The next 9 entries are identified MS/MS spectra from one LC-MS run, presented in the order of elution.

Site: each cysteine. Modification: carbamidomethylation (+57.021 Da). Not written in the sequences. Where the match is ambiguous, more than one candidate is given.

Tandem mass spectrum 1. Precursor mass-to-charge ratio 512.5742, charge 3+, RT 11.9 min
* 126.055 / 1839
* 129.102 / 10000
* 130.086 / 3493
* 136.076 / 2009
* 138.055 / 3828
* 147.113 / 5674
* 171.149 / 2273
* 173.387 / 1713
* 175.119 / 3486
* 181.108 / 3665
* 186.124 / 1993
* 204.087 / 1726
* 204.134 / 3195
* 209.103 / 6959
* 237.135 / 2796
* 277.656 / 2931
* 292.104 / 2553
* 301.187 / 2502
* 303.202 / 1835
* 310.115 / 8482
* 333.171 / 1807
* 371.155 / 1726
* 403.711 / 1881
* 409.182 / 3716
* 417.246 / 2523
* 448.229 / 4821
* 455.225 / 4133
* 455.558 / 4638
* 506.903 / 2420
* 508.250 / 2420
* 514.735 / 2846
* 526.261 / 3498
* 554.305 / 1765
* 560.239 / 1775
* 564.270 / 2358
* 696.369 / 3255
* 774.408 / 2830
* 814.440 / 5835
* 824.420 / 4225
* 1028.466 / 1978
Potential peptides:
  GDHVVSEEEHNVGK | very strong, 99%
Ions assigned: y1 (147.113), y2 (204.134), y3 (303.202), y4 (417.246), y5 (554.305), y5(2+) (277.656), y9 (1028.466), y9(2+) (514.735), y10(2+) (564.270), y12(3+) (455.225), b3 (310.115), b4 (409.182), b5 (508.250), b10(2+) (560.239), y1-H2O (129.102), y1-NH3 (130.086), y2-H2O (186.124), y6-H2O(2+) (333.171), b3-H2O (292.104), prec-NH3(3+) (506.903), y12(3+)+i (455.558)

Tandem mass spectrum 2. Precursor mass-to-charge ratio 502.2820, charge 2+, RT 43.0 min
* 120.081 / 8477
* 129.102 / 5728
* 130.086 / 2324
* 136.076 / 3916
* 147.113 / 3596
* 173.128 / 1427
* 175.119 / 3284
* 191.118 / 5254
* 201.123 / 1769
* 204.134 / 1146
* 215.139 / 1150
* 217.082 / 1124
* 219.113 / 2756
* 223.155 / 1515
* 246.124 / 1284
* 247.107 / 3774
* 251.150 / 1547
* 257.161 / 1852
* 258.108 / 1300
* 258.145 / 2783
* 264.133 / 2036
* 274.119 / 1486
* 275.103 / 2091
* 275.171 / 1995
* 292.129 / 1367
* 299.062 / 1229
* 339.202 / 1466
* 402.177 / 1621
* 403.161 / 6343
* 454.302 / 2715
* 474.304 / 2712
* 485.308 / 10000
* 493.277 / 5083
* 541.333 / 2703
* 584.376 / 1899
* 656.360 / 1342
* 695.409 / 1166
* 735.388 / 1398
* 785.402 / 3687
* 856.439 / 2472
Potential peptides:
  QYQVPLQK | very strong, 99%
Ions assigned: y1 (147.113), y2 (275.171), y4 (485.308), y5 (584.376), b2 (292.129), y1-H2O (129.102), y1-NH3 (130.086), y2-H2O (257.161), y2-NH3 (258.145), y6-NH3 (695.409), b2-H2O (274.119), b2-NH3 (275.103), b3-H2O (402.177), b3-NH3 (403.161), a2 (264.133), prec-H2O(2+) (493.277), int PLQ (339.202), immonium Y (136.076)

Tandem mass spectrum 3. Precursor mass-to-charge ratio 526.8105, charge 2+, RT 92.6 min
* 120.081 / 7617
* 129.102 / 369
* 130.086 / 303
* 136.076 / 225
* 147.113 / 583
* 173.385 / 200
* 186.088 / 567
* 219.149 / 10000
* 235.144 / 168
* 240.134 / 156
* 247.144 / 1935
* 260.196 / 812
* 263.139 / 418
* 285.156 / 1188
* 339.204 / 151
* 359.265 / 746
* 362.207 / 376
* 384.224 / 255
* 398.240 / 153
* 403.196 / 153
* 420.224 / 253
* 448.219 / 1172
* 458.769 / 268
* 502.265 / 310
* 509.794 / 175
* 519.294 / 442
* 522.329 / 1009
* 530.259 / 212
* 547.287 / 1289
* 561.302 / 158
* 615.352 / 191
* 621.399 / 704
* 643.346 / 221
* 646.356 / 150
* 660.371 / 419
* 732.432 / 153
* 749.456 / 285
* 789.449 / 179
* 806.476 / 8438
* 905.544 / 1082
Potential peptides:
  FVGQVYVLK | very strong, 99%
Ions assigned: y1 (147.113), y2 (260.196), y3 (359.265), y4 (522.329), y5 (621.399), y6 (749.456), y7 (806.476), y8 (905.544), b2 (247.144), y1-H2O (129.102), y1-NH3 (130.086), y6-NH3 (732.432), y7-NH3 (789.449), a2 (219.149), int GQ (186.088), int VY-CO (235.144), int VY (263.139), int VGQ (285.156), int VYV (362.207), int VGQV (384.224), int GQVY (448.219), immonium F (120.081), immonium Y (136.076)

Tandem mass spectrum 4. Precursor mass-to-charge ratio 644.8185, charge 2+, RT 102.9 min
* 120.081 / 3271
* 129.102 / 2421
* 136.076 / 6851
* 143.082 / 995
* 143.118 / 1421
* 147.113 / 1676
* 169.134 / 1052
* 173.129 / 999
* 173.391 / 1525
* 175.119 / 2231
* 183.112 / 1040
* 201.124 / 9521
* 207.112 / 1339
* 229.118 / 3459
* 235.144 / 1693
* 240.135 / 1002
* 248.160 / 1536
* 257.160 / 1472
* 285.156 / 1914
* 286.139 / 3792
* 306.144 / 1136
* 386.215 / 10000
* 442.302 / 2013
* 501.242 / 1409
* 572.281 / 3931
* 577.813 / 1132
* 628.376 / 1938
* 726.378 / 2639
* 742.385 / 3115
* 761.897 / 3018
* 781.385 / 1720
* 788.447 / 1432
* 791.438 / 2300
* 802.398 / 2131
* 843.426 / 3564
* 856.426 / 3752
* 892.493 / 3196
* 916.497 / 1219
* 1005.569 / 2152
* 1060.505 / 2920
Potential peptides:
  DIGFNGLADPNR | very strong, 99%
Ions assigned: y1 (175.119), y3 (386.215), y4 (501.242), y5 (572.281), y7 (742.385), y8 (856.426), b2 (229.118), b3 (286.139), a2 (201.124), int NGL (285.156), immonium F (120.081)

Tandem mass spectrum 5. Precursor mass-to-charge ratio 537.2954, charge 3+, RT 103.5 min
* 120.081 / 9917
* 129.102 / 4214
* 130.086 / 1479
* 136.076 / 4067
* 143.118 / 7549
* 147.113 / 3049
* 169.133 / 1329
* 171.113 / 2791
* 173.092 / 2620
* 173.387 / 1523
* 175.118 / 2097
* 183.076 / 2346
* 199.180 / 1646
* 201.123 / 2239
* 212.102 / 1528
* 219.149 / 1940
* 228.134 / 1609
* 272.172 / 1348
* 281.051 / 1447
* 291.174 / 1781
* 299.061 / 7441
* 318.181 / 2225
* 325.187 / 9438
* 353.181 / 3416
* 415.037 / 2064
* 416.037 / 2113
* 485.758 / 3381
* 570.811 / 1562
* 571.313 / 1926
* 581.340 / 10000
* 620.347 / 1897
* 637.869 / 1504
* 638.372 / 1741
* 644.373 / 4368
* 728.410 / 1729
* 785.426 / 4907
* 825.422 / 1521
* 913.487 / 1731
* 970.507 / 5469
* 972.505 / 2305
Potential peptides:
  EAGIVGLGGAGFPTHVK | very strong, 99%
Ions assigned: y1 (147.113), y5 (581.340), y5(2+) (291.174), y6 (728.410), y7 (785.426), y9 (913.487), y10 (970.507), y10(2+) (485.758), y12(2+) (570.811), y13(2+) (620.347), y1-H2O (129.102), y1-NH3 (130.086), b2-H2O (183.076), b4-H2O (353.181), a2 (173.092), int GI-CO (143.118), int GI (171.113), int GLG (228.134), immonium F (120.081), y12(2+)+i (571.313)

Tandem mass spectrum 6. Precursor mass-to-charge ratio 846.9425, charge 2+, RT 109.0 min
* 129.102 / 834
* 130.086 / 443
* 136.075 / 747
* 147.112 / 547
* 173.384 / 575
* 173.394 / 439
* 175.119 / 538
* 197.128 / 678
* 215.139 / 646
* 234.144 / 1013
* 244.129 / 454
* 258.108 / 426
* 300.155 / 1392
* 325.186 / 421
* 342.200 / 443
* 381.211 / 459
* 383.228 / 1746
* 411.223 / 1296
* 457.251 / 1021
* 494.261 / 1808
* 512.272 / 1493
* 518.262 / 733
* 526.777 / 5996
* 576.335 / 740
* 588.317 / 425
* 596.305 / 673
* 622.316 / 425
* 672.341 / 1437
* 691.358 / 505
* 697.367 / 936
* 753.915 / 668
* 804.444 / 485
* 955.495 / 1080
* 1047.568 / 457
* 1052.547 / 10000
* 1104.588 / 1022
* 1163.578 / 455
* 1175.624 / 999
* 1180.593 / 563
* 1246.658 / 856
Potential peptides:
  ADIFAAGEKVDVSGVSK | very strong, 99%
Ions assigned: y1 (147.112), y2 (234.144), y6 (576.335), y7 (691.358), y10 (1047.568), y11 (1104.588), y12 (1175.624), y12(2+) (588.317), y13 (1246.658), y14(2+) (697.367), y15(2+) (753.915), b3 (300.155), b5 (518.262), y1-H2O (129.102), y1-NH3 (130.086), int VSG (244.129), int AGE (258.108)

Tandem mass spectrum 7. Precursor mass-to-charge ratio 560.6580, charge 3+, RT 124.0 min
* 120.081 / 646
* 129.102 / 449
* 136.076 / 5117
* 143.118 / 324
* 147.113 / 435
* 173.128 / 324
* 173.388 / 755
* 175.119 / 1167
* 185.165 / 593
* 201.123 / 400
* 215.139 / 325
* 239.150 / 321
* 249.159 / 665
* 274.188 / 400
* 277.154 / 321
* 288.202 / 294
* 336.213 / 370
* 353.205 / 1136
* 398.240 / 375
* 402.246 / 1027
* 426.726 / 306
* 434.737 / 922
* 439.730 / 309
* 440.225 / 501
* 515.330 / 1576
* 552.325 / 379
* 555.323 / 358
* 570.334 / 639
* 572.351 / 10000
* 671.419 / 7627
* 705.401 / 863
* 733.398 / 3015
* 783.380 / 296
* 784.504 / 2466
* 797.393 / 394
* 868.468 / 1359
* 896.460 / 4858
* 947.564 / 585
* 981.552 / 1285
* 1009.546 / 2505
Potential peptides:
  VRVNTYYIVGLQVR | very strong, 99%
Ions assigned: y1 (175.119), y2 (274.188), y3 (402.246), y4 (515.330), y5 (572.351), y6 (671.419), y6(2+) (336.213), y7 (784.504), y8 (947.564), b5 (570.334), b6 (733.398), b7 (896.460), b8 (1009.546), y5-NH3 (555.323), b2-NH3 (239.150), b2-NH3(2+) (120.081), b5-H2O (552.325), b5-NH3(2+) (277.154), b7-H2O(2+) (439.730), b7-NH3(2+) (440.225), a6 (705.401), a7 (868.468), a8 (981.552), int VGLQ (398.240), immonium Y (136.076)

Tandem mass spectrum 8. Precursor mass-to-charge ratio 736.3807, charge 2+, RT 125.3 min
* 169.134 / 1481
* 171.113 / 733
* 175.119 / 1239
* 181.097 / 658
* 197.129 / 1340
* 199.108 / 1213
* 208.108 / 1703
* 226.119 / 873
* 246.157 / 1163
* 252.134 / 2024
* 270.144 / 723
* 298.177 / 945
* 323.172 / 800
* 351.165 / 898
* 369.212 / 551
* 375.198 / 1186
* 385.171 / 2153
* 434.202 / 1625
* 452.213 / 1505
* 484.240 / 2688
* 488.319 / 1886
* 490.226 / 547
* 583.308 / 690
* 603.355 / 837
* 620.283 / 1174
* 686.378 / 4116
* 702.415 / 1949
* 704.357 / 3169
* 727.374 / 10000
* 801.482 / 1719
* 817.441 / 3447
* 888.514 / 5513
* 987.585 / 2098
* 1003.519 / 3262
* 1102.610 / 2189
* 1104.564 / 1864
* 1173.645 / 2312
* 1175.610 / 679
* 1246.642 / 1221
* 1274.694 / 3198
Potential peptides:
  QPAATWLTLDEAR | very strong, 99%
Ions assigned: y1 (175.119), y2 (246.157), y3 (375.198), y4 (490.226), y6 (704.357), y7 (817.441), y8 (1003.519), y9 (1104.564), y10 (1175.610), y11 (1246.642), b2 (226.119), b2-H2O (208.108), b4-NH3 (351.165), b5-NH3 (452.213), prec-H2O(2+) (727.374)
Probable co-eluting peptide: VPTADVSVVDLTVR, charge 2, m/z 735.91; its peaks: b2 (197.129), b3 (298.177), b4 (369.212), b5 (484.240), y4 (488.319), b6 (583.308), y6 (702.415), y7 (801.482), y8 (888.514), y9 (987.585), y10 (1102.610), y11 (1173.645), y12 (1274.694)

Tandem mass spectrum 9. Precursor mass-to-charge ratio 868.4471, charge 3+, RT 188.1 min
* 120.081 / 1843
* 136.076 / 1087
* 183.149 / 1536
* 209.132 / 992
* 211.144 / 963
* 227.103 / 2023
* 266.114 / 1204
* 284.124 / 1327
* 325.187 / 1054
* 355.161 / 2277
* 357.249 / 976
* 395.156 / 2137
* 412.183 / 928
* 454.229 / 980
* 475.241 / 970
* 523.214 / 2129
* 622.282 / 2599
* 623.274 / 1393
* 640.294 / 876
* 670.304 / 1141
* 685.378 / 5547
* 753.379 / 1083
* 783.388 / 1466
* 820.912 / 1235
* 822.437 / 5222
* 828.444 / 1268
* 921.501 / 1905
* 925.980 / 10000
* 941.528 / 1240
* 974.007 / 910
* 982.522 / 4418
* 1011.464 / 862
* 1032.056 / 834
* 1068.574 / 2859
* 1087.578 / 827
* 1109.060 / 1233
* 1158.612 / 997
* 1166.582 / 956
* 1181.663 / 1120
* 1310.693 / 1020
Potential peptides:
  EGPEQVIPINSEELFVHPLWNR | very strong, 99%
Ions assigned: y3 (475.241), y5 (685.378), y6 (822.437), y7 (921.501), y8 (1068.574), y9 (1181.663), y10 (1310.693), y13(2+) (820.912), y15(2+) (925.980), y16(2+) (982.522), y17(2+) (1032.056), b3 (284.124), b6 (640.294), b7 (753.379), y16-NH3(2+) (974.007), y18-NH3(2+) (1087.578), b3-H2O (266.114), b4-H2O (395.156), b5-H2O (523.214), b6-H2O (622.282), int IP-CO (183.149), int IP (211.144), int PE (227.103), int PIN (325.187), int PEQ (355.161), int GPEQ (412.183), int PEQV (454.229), int PINSEE (670.304), immonium F (120.081)

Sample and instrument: Experimental condition: organism: human gut microbiota; material: fecal microbes (stool). The sample was digested using trypsin. The peptide ions were fragmented by HCD; the mass spectrometer was Orbitrap Fusion.